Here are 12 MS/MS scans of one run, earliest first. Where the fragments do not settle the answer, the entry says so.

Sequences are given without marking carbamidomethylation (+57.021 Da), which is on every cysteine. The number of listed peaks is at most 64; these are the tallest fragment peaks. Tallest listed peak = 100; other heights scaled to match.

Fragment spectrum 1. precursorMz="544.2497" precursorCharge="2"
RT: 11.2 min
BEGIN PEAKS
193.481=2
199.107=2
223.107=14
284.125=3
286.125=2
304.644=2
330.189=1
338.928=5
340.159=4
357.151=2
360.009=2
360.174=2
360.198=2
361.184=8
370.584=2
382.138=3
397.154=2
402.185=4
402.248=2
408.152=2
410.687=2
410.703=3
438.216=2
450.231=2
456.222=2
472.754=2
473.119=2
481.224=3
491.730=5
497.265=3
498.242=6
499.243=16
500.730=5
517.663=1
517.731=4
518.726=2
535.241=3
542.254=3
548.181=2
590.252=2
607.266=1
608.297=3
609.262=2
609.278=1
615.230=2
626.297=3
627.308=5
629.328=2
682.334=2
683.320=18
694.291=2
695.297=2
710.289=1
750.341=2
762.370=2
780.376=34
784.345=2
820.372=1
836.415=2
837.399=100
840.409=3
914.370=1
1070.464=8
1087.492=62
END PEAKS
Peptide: SYGPGQHGQ(deam)R, very strong, 98%
Mods: deamidation on Q9 | Explained intensity: 68%
Peak annotations: 223.107 is a2 | 340.159 is GPGQ internal | 361.184 is y3 | 410.687 is y8-NH3²⁺ | 481.224 is y4-NH3 | 498.242 is y4 | 500.730 is y9²⁺ | 535.241 is precursor-H2O²⁺ | 590.252 is b6 | 609.278 is y5-NH3 | 626.297 is y5 | 683.320 is y6 | 710.289 is b7-NH3 | 780.376 is y7 | 784.345 is b8 | 820.372 is y8-NH3 | 837.399 is y8 | 1087.492 is precursor

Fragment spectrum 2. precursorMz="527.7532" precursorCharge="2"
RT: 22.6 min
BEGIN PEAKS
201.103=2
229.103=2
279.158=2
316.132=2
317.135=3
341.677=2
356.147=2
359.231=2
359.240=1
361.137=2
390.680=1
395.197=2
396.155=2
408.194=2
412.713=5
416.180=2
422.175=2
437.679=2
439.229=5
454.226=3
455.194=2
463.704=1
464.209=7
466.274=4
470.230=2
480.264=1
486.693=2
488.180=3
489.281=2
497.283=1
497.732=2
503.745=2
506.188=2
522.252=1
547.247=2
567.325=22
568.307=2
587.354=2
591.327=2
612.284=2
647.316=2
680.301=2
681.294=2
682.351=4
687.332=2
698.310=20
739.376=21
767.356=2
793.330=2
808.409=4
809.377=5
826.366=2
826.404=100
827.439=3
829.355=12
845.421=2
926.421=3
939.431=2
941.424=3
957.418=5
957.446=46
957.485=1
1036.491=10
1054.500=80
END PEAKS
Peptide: PMSGDTYRK, very strong, 99%
Mods: none | Explained intensity: 67% | Cleavage: one end was not made by the enzyme
Peak annotations: 201.103 is a2 | 229.103 is b2 | 316.132 is b3 | 341.677 is y5²⁺ | 361.137 is SGDT internal | 466.274 is y3 | 488.180 is b5 | 567.325 is y4 | 682.351 is y5 | 739.376 is y6 | 809.377 is y7-NH3 | 826.404 is y7 | 939.431 is y8-H2O | 957.446 is y8 | 1054.500 is precursor

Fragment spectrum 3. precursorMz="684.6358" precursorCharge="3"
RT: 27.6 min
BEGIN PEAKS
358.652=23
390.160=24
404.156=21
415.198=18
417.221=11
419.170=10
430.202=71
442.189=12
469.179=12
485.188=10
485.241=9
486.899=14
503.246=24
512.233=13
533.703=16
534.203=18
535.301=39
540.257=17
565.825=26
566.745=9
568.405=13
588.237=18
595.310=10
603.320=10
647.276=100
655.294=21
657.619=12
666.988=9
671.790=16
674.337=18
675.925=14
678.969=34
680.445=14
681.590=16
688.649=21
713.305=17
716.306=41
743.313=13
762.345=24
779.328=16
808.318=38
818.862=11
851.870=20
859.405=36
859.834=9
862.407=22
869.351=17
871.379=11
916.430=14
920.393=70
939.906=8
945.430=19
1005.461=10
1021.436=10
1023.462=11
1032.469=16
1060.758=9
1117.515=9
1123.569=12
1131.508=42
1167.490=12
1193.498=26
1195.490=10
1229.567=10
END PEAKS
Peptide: M(ox)DRDICITN(deam)GPCVSPDGK, moderate, 65%; M(ox)DRDICITNGPCVSPDGK picked at isotope +1, very weak, 30%
A deamidated peptide is hard to tell from a heavier isotope of the unmodified one.
Peak annotations (first sequence): 404.156 is b6²⁺ | 419.170 is b3 | 430.202 is y8²⁺ | 485.241 is y5-H2O | 503.246 is y5 | 534.203 is b4 | 566.745 is y11²⁺ | 588.237 is b10-H2O²⁺ | 647.276 is b5 | 678.969 is precursor-NH3³⁺ | 743.313 is b6-CH4SO | 762.345 is y7 | 859.405 is y8 | 916.430 is y9 | 920.393 is b7 | 1021.436 is b8 | 1193.498 is b10

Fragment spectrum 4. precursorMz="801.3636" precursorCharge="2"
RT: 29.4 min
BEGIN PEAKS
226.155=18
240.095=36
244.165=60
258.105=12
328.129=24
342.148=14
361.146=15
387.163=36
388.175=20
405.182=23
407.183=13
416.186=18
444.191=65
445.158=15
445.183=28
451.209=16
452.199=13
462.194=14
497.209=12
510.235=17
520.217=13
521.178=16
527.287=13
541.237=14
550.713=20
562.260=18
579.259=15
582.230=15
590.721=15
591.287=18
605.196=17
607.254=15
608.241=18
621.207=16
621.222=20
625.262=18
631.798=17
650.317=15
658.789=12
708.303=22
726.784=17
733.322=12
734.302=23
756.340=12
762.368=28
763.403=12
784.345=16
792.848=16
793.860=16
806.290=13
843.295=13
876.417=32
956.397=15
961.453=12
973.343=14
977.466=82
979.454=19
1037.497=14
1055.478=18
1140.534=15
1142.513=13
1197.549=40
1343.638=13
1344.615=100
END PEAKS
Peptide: EQFGYTNEM(ox)Q(deam)IPK, strong, 85%; EQFGYTN(deam)EM(ox)QIPK, very weak, 10%
The peaks do not settle the modification site.
Mods: oxidation on M9 and deamidation on Q10 | Explained intensity: 49%
Peak annotations (first sequence): 226.155 is y2-H2O | 240.095 is b2-H2O | 244.165 is y2 | 258.105 is b2 | 387.163 is b3-H2O | 405.182 is b3 | 444.191 is b4-H2O | 462.194 is b4 | 562.260 is y9-NH3²⁺ | 607.254 is b5-H2O | 608.241 is b5-NH3 | 625.262 is b5 | 708.303 is b6-H2O | 762.368 is y6 | 792.848 is precursor-NH3²⁺ | 876.417 is y7 | 977.466 is y8 | 1140.534 is y9 | 1197.549 is y10 | 1344.615 is y11

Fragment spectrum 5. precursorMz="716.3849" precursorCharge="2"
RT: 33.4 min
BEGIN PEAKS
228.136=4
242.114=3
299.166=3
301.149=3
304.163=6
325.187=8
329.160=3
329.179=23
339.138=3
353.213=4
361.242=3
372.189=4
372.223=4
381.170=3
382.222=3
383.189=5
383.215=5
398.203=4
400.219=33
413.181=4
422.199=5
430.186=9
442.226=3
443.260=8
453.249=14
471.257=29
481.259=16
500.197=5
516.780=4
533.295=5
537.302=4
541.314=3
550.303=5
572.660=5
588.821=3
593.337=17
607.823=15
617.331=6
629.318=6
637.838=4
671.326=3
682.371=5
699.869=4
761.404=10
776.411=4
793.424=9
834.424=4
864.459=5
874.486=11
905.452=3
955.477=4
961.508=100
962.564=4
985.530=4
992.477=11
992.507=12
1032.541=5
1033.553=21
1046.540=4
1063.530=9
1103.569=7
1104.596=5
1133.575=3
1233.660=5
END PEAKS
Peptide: TVQAAPAAEGFTIR, strong, 90%
Mods: none | Explained intensity: 55% | Cleavage: one end was not made by the enzyme
Peak annotations: 228.136 is VQ internal | 329.179 is b3 | 372.223 is y3-NH3 | 383.189 is b4-NH3 | 400.219 is b4 | 443.260 is a5 | 453.249 is b5-H2O | 471.257 is b5 | 481.259 is y9²⁺ | 516.780 is y10²⁺ | 550.303 is b6-H2O | 593.337 is y5 | 607.823 is y12-NH3²⁺ | 793.424 is y7 | 864.459 is y8 | 961.508 is y9 | 1032.541 is y10 | 1103.569 is y11

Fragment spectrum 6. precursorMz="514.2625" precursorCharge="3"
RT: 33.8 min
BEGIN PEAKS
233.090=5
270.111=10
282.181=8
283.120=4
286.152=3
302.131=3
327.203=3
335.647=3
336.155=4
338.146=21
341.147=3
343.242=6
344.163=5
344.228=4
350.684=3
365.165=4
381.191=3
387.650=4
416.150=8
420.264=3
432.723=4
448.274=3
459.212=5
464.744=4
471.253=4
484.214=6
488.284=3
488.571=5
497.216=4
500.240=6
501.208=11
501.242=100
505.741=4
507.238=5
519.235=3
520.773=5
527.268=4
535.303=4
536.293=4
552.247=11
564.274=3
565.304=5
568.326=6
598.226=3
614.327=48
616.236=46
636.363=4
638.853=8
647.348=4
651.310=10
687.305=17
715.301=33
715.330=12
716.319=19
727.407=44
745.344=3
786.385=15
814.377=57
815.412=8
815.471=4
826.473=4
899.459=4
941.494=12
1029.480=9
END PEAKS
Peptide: AEHYDVVLIDT(-h2o)AGR, weak, 60%; AEHYDVVLID(-h2o)TAGR, very weak, 30%
The peaks do not settle the modification site.
Peak annotations (first sequence): 270.111 is DT(-h2o)A internal | 286.152 is y3-NH3 | 338.146 is b3 | 484.214 is y5-NH3 | 501.208 is b4 | 501.242 is y5 | 520.773 is b9²⁺ | 598.226 is b5-H2O | 614.327 is y6 | 616.236 is b5 | 687.305 is a6 | 715.301 is b6 | 727.407 is y7 | 814.377 is b7 | 826.473 is y8

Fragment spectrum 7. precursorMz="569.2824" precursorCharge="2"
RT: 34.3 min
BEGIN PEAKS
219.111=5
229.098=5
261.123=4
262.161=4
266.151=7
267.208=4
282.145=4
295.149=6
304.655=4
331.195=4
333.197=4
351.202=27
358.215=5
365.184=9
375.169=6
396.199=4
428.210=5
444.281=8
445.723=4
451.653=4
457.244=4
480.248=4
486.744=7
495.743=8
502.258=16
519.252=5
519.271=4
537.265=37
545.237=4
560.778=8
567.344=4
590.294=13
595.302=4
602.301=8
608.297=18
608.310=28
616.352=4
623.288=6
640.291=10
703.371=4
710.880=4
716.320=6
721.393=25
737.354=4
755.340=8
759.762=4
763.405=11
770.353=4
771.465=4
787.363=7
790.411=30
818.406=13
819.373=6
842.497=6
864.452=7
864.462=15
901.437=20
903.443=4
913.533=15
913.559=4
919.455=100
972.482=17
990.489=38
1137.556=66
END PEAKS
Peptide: FAES(-h2o)LAGEFGK, strong, 90%
Mods: dehydration on S4 | Explained intensity: 62%
Peak annotations: 219.111 is b2 | 304.655 is y6²⁺ | 351.202 is y3 | 480.248 is y4 | 486.744 is y10-H2O²⁺ | 495.743 is y10²⁺ | 519.252 is y5-H2O | 537.265 is y5 | 560.778 is precursor-NH3²⁺ | 590.294 is y6-H2O | 608.310 is y6 | 703.371 is y7-H2O | 721.393 is y7 | 787.363 is b8 | 790.411 is y8 | 901.437 is y9-H2O | 919.455 is y9 | 972.482 is y10-H2O | 990.489 is y10 | 1137.556 is precursor

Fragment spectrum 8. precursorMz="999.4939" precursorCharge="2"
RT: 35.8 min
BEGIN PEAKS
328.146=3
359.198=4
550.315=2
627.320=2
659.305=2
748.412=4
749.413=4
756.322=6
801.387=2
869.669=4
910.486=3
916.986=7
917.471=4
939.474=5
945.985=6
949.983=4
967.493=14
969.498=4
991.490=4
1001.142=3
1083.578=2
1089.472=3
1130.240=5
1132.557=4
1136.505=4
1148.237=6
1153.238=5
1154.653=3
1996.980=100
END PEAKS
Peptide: TPEIM(ox)ADAAYGIFNKPSR picked at isotope +1, moderate, 80%
Peak annotations: 328.146 is b3 | 359.198 is y3 | 659.305 is b6 | 748.412 is y6 | 749.413 is y6 13C | 756.322 is b7-H2O | 939.474 is y17-H2O²⁺ | 1136.505 is b11 | 1996.980 is precursor

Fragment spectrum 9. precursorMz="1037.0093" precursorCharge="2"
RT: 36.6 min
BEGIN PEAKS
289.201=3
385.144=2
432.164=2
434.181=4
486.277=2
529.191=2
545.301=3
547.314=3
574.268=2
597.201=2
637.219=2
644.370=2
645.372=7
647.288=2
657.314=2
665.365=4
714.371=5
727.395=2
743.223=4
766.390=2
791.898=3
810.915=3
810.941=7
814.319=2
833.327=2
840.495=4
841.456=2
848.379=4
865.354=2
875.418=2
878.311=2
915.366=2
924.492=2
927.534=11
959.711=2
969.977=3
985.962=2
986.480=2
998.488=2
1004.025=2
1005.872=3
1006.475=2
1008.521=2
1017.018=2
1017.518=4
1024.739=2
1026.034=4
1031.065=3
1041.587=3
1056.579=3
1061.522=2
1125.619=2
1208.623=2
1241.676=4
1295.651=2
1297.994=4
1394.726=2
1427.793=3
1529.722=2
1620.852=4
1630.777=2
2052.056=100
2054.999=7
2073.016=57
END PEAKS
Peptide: GSTGEDVGESLNSPVVQQ(deam)LR, weak, 45%; GSTGEDVGESLNSPVVQ(deam)QLR, weak, 40%
The peaks do not settle the modification site.
Peak annotations (first sequence): 529.191 is b6-H2O | 545.301 is y4 | 644.370 is y5 | 714.371 is y13²⁺ | 814.319 is b9-H2O | 840.495 is y7 | 927.534 is y8 | 1041.587 is y9 | 1241.676 is y11

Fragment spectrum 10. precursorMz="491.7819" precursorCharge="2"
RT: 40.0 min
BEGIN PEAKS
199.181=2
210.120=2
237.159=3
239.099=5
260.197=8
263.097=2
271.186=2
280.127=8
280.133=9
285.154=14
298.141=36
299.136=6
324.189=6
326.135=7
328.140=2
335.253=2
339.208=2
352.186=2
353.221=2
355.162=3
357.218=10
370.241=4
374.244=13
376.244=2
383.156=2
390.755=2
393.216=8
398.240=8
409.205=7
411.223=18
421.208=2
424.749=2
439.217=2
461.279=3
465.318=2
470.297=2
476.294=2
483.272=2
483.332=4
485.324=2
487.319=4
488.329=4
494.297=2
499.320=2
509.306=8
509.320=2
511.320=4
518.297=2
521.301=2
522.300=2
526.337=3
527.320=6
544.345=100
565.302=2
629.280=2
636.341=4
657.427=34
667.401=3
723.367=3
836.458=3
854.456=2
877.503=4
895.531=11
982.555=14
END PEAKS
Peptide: DD(-h2o)LLGINLK, weak, 45%; D(-h2o)DLLGINLK, weak, 45%
The peaks do not settle the modification site.
Peak annotations (first sequence): 260.197 is y2 | 285.154 is GIN internal | 298.141 is a3 | 324.189 is D(-h2o)LL internal | 326.135 is b3 | 357.218 is y3-NH3 | 374.244 is y3 | 398.240 is LGIN internal | 411.223 is a4 | 421.208 is b4-H2O | 439.217 is b4 | 470.297 is y4-NH3 | 483.272 is precursor-NH3²⁺ | 487.319 is y4 | 527.320 is y5-NH3 | 544.345 is y5 | 657.427 is y6 | 723.367 is b7 | 836.458 is b8 | 982.555 is precursor

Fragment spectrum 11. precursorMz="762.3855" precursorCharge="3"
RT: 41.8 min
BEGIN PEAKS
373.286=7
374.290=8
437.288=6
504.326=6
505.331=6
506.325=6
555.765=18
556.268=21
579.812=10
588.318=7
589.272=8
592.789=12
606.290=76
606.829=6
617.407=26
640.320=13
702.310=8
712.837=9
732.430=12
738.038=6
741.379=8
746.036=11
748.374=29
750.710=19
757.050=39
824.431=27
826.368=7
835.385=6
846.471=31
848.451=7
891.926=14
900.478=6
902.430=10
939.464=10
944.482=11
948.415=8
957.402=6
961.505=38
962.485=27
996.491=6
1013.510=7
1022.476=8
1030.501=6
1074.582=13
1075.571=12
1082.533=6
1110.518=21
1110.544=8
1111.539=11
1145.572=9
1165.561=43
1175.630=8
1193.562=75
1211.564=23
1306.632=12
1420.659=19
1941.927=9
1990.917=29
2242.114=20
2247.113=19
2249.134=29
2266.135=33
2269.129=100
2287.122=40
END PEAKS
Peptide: DFQALQFKLADM(ox)ATELEAAR picked at isotope +1, very weak, 30%
Peak annotations: 712.837 is b12²⁺ | 748.374 is b13²⁺ | 1074.582 is b9-NH3 | 1193.562 is y11 | 1306.632 is y12

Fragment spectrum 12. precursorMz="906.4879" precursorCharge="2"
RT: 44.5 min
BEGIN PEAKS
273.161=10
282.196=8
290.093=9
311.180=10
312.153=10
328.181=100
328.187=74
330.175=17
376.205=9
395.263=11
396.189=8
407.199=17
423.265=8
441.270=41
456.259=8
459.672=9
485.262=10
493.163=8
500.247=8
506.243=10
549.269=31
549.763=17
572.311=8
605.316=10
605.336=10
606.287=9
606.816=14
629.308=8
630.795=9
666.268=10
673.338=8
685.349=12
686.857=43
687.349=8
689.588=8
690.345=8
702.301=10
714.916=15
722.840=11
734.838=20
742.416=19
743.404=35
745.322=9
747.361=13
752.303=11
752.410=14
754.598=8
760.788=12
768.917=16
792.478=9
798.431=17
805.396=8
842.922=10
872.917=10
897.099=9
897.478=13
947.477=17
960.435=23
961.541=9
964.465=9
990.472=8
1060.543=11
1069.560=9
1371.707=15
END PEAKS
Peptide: EVVIPDVITVQELSN(deam)R, very weak, 20%; EVVIPDVITVQ(deam)ELSNR, very weak, 15%
The peaks do not settle the modification site.
Peak annotations (first sequence): 312.153 is PDV internal | 328.187 is b3 | 441.270 is b4 | 747.361 is y6 | 752.410 is b7 | 897.478 is precursor-H2O²⁺ | 947.477 is y8 | 1371.707 is y12

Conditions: The sample was taken from Caulobacter vibrioides NA1000. Sample details: strain: NA1000; material: whole cells. Protease used: trypsin. Acquired on timsTOF Pro.